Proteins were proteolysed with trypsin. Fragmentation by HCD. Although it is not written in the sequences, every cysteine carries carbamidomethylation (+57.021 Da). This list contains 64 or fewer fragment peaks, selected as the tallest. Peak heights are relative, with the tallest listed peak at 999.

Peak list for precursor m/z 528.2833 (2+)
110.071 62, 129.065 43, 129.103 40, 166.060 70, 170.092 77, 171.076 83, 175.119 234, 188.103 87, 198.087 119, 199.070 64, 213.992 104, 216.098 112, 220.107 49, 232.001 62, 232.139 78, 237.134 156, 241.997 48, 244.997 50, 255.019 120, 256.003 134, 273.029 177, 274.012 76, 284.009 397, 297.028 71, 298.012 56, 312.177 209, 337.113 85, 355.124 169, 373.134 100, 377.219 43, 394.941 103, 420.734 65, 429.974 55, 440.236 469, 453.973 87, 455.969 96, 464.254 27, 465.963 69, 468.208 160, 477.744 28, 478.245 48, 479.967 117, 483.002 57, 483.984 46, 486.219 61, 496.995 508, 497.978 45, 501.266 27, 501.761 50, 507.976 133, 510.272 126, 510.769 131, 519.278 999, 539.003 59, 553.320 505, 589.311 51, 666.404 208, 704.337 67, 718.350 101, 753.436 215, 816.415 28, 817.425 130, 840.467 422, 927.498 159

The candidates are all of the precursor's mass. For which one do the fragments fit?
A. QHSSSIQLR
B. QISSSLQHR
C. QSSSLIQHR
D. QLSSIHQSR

Answer: C (QSSSLIQHR). The counts of b and y ions that match are 3 for A, 6 for B, 12 for C and 3 for D.

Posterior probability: 0.99
Fragment ions: imm H at 110.071; y1 at 175.119; a2 at 188.103; b2-18 at 198.087; b2-17 at 199.070; b2 at 216.098; y2 at 312.177; b4-17 at 373.134; y6^2+ at 377.219; y7^2+ at 420.734; y3 at 440.236; y8^2+ at 464.254; b5-17 at 486.219; parent-18^2+ at 519.278; y4 at 553.320; y5 at 666.404; y6 at 753.436; y7 at 840.467; y8 at 927.498